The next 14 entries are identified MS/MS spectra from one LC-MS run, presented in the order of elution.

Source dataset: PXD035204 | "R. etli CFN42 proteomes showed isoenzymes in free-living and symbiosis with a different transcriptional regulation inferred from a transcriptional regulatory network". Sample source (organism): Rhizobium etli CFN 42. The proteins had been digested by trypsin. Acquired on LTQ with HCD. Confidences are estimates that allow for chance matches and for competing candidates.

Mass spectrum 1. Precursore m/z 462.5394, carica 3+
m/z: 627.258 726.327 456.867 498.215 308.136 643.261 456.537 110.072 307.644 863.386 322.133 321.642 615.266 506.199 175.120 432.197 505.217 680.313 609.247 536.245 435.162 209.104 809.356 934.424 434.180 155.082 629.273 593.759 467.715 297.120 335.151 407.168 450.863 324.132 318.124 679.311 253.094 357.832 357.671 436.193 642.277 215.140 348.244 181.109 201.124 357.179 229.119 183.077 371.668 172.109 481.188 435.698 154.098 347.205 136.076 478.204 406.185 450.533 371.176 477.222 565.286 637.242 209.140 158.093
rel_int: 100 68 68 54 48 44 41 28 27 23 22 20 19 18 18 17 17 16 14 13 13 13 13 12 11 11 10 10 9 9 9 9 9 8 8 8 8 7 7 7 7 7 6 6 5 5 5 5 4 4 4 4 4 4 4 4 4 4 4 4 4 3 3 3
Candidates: {"QADHAHVEYC[+57.0215]R": 0.99}
Molecular formula: C57H84N20O19S
Calculated mass: 1384.5942 Da
Organism: Rhizobium etli
Identified fragments: 175.120 (y1), 335.151 (y2), 498.215 (y3), 627.258 (y4), 726.327 (y5), 863.386 (y6), 432.197 (y6++), 934.424 (y7), 467.715 (y7++), 536.245 (y8++), 357.832 (y8+++), 593.759 (y9++), 629.273 (y10++), 158.093 (y1-NH3), 318.124 (y2-NH3), 481.188 (y3-NH3), 609.247 (y4-H2O), 183.077 (b2-NH3), 297.120 (b3-H2O), 434.180 (b4-H2O), 435.162 (b4-NH3), 505.217 (b5-H2O), 506.199 (b5-NH3), 642.277 (b6-H2O), 643.261 (b6-NH3), 321.642 (b6-H2O++), 322.133 (b6-NH3++), 371.176 (b7-H2O++), 371.668 (b7-NH3++), 435.698 (b8-H2O++), 436.193 (b8-NH3++), 172.109 (a2), 456.537 (p-H2O+++), 456.867 (p-NH3+++), 181.109 (internal HA-CO), 201.124 (internal VE-CO), 209.104 (internal HA), 229.119 (internal VE), 253.094 (internal DH), 324.132 (internal ADH), 110.072 (immonium H), 136.076 (immonium Y)

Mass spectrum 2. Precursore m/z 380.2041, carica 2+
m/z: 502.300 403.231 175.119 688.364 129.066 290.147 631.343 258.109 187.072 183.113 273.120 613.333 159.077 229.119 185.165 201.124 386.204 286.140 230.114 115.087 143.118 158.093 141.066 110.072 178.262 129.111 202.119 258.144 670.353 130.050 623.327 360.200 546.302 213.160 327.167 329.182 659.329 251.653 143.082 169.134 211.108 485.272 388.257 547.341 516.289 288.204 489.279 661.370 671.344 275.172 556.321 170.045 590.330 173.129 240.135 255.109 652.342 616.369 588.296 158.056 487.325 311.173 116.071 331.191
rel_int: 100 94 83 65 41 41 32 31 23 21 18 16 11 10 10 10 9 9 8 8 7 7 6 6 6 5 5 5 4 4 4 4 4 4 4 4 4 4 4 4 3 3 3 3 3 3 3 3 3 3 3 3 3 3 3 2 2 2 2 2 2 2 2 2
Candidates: {"AGEVIDR": 0.99}
Molecular formula: C31H54N10O12
Calculated mass: 758.3923 Da
Organism: Rhizobium etli
Identified fragments: 175.119 (y1), 290.147 (y2), 403.231 (y3), 502.300 (y4), 251.653 (y4++), 631.343 (y5), 688.364 (y6), 129.066 (b2), 258.109 (b3), 158.093 (y1-NH3), 273.120 (y2-NH3), 386.204 (y3-NH3), 485.272 (y4-NH3), 613.333 (y5-H2O), 670.353 (y6-H2O), 671.344 (y6-NH3), 230.114 (a3), 159.077 (internal GE-CO), 185.165 (internal VI-CO), 187.072 (internal GE), 201.124 (internal EV-CO), 211.108 (internal EV-H2O), 213.160 (internal VI), 229.119 (internal EV), 286.140 (internal GEV)

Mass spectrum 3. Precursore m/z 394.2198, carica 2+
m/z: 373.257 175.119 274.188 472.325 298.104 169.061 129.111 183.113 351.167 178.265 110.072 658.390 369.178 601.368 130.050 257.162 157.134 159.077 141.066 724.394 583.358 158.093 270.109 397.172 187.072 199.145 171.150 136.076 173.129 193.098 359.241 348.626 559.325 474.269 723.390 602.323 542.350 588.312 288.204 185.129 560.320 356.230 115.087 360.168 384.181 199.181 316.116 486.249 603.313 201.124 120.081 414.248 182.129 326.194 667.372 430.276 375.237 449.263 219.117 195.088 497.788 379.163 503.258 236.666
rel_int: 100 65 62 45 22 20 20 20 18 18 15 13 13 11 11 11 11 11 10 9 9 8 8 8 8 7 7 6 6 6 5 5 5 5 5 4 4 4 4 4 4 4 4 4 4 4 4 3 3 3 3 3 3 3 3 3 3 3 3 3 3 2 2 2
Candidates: {"EGEVVVR": 0.99}
Molecular formula: C33H58N10O12
Calculated mass: 786.4236 Da
Organism: Rhizobium etli
Identified fragments: 175.119 (y1), 274.188 (y2), 373.257 (y3), 472.325 (y4), 236.666 (y4++), 601.368 (y5), 658.390 (y6), 187.072 (b2), 316.116 (b3), 158.093 (y1-NH3), 257.162 (y2-NH3), 356.230 (y3-NH3), 583.358 (y5-H2O), 169.061 (b2-H2O), 298.104 (b3-H2O), 397.172 (b4-H2O), 159.077 (a2), 171.150 (internal VV-CO), 199.145 (internal VV)

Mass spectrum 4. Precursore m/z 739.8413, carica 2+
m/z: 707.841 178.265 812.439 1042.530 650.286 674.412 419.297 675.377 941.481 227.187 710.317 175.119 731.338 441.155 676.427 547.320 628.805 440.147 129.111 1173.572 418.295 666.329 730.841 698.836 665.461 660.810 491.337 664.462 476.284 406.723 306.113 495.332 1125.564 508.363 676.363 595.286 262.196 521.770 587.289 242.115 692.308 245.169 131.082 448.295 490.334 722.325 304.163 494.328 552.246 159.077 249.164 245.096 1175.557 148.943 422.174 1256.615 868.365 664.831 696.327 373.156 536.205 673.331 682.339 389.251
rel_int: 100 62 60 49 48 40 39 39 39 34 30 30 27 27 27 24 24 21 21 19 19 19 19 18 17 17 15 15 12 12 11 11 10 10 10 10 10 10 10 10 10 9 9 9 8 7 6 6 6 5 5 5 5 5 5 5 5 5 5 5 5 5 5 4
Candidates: {"SAM[+15.9949]MTEHQASTIR": 0.99}
Molecular formula: C58H99N19O22S2
Calculated mass: 1477.6653 Da
Organism: Rhizobium etli
Identified fragments: 175.119 (y1), 389.251 (y3), 476.284 (y4), 547.320 (y5), 675.377 (y6), 812.439 (y7), 406.723 (y7++), 941.481 (y8), 1042.530 (y9), 521.770 (y9++), 1173.572 (y10), 587.289 (y10++), 660.810 (y11++), 696.327 (y12++), 159.077 (b2), 306.113 (b3), 1256.615 (y11-CH4SO), 628.805 (y11-CH4SO++), 242.115 (b3-CH4SO), 373.156 (b4-CH4SO), 868.365 (b8-CH4SO), 131.082 (a2), 707.841 (p-CH4SO++), 730.841 (p-H2O++), 731.338 (p-H2O++ iso1)

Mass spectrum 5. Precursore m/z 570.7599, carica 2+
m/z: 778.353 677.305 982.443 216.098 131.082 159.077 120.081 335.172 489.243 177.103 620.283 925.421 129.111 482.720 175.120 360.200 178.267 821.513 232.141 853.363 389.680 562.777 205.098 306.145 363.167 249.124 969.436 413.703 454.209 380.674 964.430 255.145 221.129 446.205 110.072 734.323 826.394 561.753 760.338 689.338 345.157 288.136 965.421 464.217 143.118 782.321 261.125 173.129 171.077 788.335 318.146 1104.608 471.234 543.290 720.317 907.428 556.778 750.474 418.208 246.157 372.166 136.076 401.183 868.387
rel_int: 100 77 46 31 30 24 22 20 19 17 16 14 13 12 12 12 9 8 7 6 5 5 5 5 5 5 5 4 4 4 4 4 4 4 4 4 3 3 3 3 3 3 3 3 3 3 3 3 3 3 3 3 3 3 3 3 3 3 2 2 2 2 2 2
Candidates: {"SAGFTGMEQGR": 0.99}
Molecular formula: C46H73N15O17S
Calculated mass: 1139.5030 Da
Organism: Rhizobium etli
Identified fragments: 175.120 (y1), 232.141 (y2), 360.200 (y3), 489.243 (y4), 620.283 (y5), 677.305 (y6), 778.353 (y7), 389.680 (y7++), 925.421 (y8), 982.443 (y9), 159.077 (b2), 216.098 (b3), 363.167 (b4), 464.217 (b5), 471.234 (y4-H2O), 760.338 (y7-H2O), 380.674 (y7-H2O++), 454.209 (y8-H2O++), 964.430 (y9-H2O), 965.421 (y9-NH3), 482.720 (y9-H2O++), 345.157 (b4-H2O), 446.205 (b5-H2O), 131.082 (a2), 335.172 (a4), 561.753 (p-H2O++), 177.103 (internal GF-CO), 205.098 (internal GF), 221.129 (internal FT-CO), 249.124 (internal FT), 288.136 (internal GFT-H2O), 306.145 (internal GFT), 120.081 (immonium F)

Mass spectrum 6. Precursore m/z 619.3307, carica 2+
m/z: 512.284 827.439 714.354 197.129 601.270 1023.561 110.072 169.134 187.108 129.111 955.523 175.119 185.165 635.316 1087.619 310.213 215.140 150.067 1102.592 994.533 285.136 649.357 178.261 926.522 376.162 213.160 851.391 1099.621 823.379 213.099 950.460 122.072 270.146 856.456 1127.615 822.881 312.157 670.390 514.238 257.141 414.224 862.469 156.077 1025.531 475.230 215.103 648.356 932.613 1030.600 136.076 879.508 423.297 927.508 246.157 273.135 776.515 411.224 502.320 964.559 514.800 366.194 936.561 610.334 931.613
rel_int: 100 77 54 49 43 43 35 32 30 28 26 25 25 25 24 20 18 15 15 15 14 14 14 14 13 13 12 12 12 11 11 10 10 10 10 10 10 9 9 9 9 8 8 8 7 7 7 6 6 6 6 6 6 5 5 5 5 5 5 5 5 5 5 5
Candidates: {"DVPVILSSHDR": 0.99}
Molecular formula: C53H88N16O18
Calculated mass: 1236.6463 Da
Organism: Rhizobium etli
Identified fragments: 175.119 (y1), 514.238 (y4), 601.270 (y5), 714.354 (y6), 827.439 (y7), 414.224 (y7++), 1023.561 (y9), 512.284 (y9++), 215.103 (b2), 312.157 (b3), 411.224 (b4), 187.108 (a2), 169.134 (internal VP-CO), 185.165 (internal VI-CO), 197.129 (internal VP), 213.160 (internal VI), 310.213 (internal PVI), 423.297 (internal PVIL), 110.072 (immonium H)
Probable co-eluting peptide: HFVADIGPVER/2 at m/z 620.33, with 285.136 (b2), 670.390 (y6), 856.456 (y8), 955.523 (y9), 1102.592 (y10)

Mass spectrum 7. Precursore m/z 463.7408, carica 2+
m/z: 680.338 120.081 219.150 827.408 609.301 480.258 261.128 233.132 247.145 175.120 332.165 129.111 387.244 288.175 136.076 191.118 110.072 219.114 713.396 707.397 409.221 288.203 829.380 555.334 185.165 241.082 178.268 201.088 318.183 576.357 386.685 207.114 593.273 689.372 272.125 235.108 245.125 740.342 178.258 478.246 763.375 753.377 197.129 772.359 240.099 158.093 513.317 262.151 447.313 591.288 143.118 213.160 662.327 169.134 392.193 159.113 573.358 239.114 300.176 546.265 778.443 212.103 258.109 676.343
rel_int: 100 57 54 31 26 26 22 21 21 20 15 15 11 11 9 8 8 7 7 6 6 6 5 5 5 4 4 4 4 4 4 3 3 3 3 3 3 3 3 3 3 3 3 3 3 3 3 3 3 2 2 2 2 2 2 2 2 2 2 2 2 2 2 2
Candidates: {"VFAEAFSR": 0.99}
Molecular formula: C43H63N11O12
Calculated mass: 925.4658 Da
Organism: Rhizobium etli
Identified fragments: 175.120 (y1), 262.151 (y2), 409.221 (y3), 480.258 (y4), 609.301 (y5), 680.338 (y6), 827.408 (y7), 247.145 (b2), 318.183 (b3), 158.093 (y1-NH3), 245.125 (y2-NH3), 392.193 (y3-NH3), 591.288 (y5-H2O), 662.327 (y6-H2O), 219.150 (a2), 191.118 (internal FA-CO), 201.088 (internal AE), 207.114 (internal FS-CO), 219.114 (internal FA), 235.108 (internal FS), 272.125 (internal AEA), 120.081 (immonium F)

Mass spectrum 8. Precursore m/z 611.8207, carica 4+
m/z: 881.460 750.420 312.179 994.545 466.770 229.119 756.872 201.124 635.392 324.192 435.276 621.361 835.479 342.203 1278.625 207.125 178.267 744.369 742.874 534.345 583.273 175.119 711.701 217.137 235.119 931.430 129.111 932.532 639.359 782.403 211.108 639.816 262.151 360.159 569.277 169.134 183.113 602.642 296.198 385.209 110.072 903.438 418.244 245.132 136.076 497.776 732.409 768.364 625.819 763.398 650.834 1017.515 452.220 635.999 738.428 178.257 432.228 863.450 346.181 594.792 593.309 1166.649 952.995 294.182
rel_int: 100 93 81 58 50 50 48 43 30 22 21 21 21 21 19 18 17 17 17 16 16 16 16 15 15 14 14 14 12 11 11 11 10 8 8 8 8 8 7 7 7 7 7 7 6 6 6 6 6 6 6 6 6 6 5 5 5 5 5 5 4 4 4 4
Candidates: {"VGPDRENYPHLPHPPVVLDHR": 0.99}
Molecular formula: C110H166N34O30
Calculated mass: 2443.2509 Da
Organism: Rhizobium etli
Identified fragments: 175.119 (y1), 312.179 (y2), 639.359 (y5), 738.428 (y6), 835.479 (y7), 418.244 (y7++), 932.532 (y8), 466.770 (y8++), 1166.649 (y10), 763.398 (y19+++), 782.403 (y20+++), 768.364 (b7), 931.430 (b8), 583.273 (b10++), 1278.625 (b11), 639.816 (b11++), 756.872 (b13++), 602.642 (b16+++), 952.995 (b17++), 711.701 (b19+++), 903.438 (a8), 294.182 (internal PPV), 296.198 (internal PVV), 621.361 (internal PPVVLD), 110.072 (immonium H), 136.076 (immonium Y)

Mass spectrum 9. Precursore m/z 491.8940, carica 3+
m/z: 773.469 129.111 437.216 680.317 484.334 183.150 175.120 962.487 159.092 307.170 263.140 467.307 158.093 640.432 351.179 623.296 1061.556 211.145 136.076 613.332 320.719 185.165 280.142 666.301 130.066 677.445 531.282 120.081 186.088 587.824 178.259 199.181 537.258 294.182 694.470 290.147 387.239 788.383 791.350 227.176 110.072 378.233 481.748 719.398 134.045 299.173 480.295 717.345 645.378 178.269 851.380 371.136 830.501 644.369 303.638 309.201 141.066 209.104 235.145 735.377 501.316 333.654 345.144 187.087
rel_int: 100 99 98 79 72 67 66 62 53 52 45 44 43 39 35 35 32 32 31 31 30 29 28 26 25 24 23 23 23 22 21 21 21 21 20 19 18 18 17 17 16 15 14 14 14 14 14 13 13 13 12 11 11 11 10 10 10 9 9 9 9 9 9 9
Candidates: {"AAHAWEQGWFDR": 0.99}
Molecular formula: C68H88N20O18
Calculated mass: 1472.6585 Da
Organism: Rhizobium etli
Identified fragments: 175.120 (y1), 290.147 (y2), 437.216 (y3), 623.296 (y4), 680.317 (y5), 280.142 (b3), 351.179 (b4), 537.258 (b5), 666.301 (b6), 333.654 (b6++), 851.380 (b8), 158.093 (y1-NH3), 303.638 (y4-NH3++), 791.350 (y6-NH3), 110.072 (immonium H), 120.081 (immonium F), 159.092 (immonium W)

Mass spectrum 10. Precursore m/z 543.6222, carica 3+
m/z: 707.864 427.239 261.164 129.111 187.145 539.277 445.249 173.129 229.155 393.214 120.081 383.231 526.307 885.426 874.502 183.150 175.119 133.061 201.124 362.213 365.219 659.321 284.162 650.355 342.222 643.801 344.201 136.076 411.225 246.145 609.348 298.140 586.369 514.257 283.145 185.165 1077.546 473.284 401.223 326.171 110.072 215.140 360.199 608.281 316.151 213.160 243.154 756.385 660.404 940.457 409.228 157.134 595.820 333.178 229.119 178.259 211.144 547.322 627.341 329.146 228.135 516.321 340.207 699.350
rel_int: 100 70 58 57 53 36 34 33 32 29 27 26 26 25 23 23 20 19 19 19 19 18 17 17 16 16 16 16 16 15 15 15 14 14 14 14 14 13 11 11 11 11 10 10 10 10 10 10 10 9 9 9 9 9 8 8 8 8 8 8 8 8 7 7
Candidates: {"TIDADRNWALLANR": 0.90}
Molecular formula: C70H113N23O22
Calculated mass: 1627.8431 Da
Organism: Rhizobium etli
Identified fragments: 175.119 (y1), 360.199 (y3), 473.284 (y4), 586.369 (y5), 650.355 (y11++), 707.864 (y12++), 215.140 (b2), 699.350 (y12-NH3++), 187.145 (a2)

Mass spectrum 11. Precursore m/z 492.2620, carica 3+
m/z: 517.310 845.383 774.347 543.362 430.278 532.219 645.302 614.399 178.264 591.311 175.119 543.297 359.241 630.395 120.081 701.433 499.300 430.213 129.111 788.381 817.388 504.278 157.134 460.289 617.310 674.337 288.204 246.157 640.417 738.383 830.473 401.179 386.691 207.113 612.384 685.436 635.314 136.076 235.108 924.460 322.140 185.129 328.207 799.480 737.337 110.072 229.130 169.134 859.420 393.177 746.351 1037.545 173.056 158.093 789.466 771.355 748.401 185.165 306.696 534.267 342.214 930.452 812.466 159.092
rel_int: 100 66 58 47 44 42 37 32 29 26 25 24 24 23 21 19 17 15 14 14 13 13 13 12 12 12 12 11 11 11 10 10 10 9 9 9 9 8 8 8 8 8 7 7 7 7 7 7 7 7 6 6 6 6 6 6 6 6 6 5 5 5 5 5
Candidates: {"RDEMIEALGTIAR": 0.99}
Molecular formula: C61H107N19O21S
Calculated mass: 1473.7610 Da
Organism: Rhizobium etli
Identified fragments: 175.119 (y1), 246.157 (y2), 359.241 (y3), 460.289 (y4), 517.310 (y5), 630.395 (y6), 701.433 (y7), 830.473 (y8), 401.179 (b3), 532.219 (b4), 645.302 (b5), 774.347 (b6), 845.383 (b7), 158.093 (y1-NH3), 229.130 (y2-NH3), 342.214 (y3-NH3), 499.300 (y5-H2O), 612.384 (y6-H2O), 306.696 (y6-H2O++), 812.466 (y8-H2O), 617.310 (a5), 746.351 (a6), 817.388 (a7), 157.134 (internal AL-CO), 185.129 (internal AL)

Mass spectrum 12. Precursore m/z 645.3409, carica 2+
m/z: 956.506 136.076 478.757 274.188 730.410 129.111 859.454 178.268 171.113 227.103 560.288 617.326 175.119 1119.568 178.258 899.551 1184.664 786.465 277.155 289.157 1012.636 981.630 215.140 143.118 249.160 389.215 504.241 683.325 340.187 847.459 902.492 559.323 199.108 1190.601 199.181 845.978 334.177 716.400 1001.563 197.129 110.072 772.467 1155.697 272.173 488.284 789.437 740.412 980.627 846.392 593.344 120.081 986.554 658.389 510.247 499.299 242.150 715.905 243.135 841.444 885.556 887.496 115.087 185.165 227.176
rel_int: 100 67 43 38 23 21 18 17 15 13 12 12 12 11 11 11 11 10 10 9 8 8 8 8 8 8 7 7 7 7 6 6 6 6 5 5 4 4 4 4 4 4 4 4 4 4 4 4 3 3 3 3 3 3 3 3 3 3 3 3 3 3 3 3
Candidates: {"VAYPELLDDVR": 0.99}
Molecular formula: C58H92N14O19
Calculated mass: 1288.6663 Da
Organism: Rhizobium etli
Identified fragments: 175.119 (y1), 274.188 (y2), 389.215 (y3), 504.241 (y4), 617.326 (y5), 730.410 (y6), 859.454 (y7), 956.506 (y8), 478.757 (y8++), 1119.568 (y9), 560.288 (y9++), 1190.601 (y10), 171.113 (b2), 334.177 (b3), 841.444 (y7-H2O), 143.118 (a2), 199.108 (internal PE-CO), 199.181 (internal LL-CO), 215.140 (internal EL-CO), 227.103 (internal PE), 227.176 (internal LL), 243.135 (internal EL), 340.187 (internal PEL), 683.325 (internal PELLDD), 136.076 (immonium Y)

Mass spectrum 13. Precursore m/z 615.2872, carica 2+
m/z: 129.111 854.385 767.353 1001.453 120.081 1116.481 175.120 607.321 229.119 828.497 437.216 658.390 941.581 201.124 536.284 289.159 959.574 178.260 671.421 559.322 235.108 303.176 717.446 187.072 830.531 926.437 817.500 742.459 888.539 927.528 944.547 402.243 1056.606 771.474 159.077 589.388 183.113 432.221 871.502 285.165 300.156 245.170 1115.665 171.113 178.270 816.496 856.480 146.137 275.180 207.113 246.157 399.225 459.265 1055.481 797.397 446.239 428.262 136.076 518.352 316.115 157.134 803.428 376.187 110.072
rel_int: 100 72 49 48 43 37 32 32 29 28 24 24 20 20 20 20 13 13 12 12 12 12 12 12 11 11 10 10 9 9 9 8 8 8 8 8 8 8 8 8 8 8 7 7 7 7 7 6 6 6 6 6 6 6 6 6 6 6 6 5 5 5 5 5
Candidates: {"LDFSC[+57.0215]AVFDR": 0.99}
Molecular formula: C54H80N14O17S
Calculated mass: 1228.5547 Da
Organism: Rhizobium etli
Identified fragments: 175.120 (y1), 437.216 (y3), 536.284 (y4), 607.321 (y5), 767.353 (y6), 854.385 (y7), 1001.453 (y8), 1116.481 (y9), 229.119 (b2), 376.187 (b3), 201.124 (a2), 171.113 (internal AV), 207.113 (internal FS-CO), 235.108 (internal FS), 120.081 (immonium F)

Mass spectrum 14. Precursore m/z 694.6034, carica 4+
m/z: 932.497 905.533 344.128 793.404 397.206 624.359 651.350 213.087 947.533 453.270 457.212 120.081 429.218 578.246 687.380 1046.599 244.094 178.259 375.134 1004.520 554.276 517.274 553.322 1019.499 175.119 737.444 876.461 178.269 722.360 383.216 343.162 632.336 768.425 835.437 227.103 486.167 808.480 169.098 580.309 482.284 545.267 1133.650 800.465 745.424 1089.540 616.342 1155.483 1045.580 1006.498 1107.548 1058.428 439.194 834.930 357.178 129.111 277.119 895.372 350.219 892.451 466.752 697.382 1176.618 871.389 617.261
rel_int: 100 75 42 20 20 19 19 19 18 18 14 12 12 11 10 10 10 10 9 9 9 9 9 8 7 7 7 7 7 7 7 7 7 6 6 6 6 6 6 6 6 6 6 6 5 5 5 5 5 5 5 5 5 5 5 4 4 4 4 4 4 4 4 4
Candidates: {"IVHTEAPGSNTFEMQDIPAIAAVAHR": 0.99}
Molecular formula: C121H191N35O38S
Calculated mass: 2774.3810 Da
Organism: Rhizobium etli
Identified fragments: 175.119 (y1), 383.216 (y3), 482.284 (y4), 553.322 (y5), 624.359 (y6), 737.444 (y7), 808.480 (y8), 905.533 (y9), 453.270 (y9++), 1133.650 (y11), 834.930 (y15++), 350.219 (b3), 580.309 (b5), 651.350 (b6), 892.451 (b9), 1006.498 (b10), 1107.548 (b11), 554.276 (b11++), 1089.540 (b11-H2O), 545.267 (b11-H2O++), 357.178 (internal QDI), 375.134 (internal MQD), 439.194 (internal HTEA), 120.081 (immonium F), 835.437 (y15++ iso1)